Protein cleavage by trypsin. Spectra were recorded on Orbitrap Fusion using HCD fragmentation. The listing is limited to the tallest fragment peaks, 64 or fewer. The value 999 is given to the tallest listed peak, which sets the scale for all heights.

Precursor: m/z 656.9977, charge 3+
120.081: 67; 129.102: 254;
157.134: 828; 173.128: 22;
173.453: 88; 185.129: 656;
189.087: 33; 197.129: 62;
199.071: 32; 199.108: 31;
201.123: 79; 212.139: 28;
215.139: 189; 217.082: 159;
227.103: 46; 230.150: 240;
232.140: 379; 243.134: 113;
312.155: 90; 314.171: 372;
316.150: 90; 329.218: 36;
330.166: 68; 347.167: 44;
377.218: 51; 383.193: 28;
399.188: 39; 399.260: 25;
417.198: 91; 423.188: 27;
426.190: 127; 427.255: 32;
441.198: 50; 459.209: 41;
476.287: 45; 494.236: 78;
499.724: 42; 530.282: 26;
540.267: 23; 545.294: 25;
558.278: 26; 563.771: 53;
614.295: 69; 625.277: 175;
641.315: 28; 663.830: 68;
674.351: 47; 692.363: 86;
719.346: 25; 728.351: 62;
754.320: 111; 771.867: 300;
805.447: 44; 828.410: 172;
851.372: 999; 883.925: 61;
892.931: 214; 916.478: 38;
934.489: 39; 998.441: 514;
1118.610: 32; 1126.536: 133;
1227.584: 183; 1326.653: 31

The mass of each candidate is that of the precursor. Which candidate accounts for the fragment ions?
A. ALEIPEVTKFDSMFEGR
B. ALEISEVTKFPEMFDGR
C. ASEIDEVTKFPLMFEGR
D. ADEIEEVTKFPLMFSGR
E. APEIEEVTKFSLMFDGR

B. Matches (b and y ions) = 7 for A, 23 for B, 1 for C, 1 for D and 5 for E.

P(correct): 0.99
Peaks accounted for: imm F (120.08); a2 (157.13); int IS-28 (173.13); b2 (185.13); int SE-28 (189.09); int SE-18 (199.07); int PE-28 (199.11); int IS (201.12); int TK-18 (212.14); int LE-28 (215.14); int SE (217.08); int PE (227.10); int TK (230.15); y2 (232.14); int LE (243.13); int EIS-18 (312.16); b3 (314.17); int SEV (316.15); int VTK (329.22); int EIS (330.17); y3 (347.17); int TKF (377.22); a4 (399.26); int SEVT (417.20); y7^2 (426.19); b4 (427.26); int EISE (459.21); int VTKF (476.29); y4 (494.24); y8^2 (499.72); y9^2 (563.77); y10^2 (614.30); y5 (625.28); y11^2 (663.83); y12-18^2 (719.35); y12^2 (728.35); y6 (754.32); y13^2 (771.87); y14^2 (828.41); y7 (851.37); y15-18^2 (883.93); y15^2 (892.93); y8 (998.44); b10 (1118.61); y9 (1126.54); y10 (1227.58); y11 (1326.65)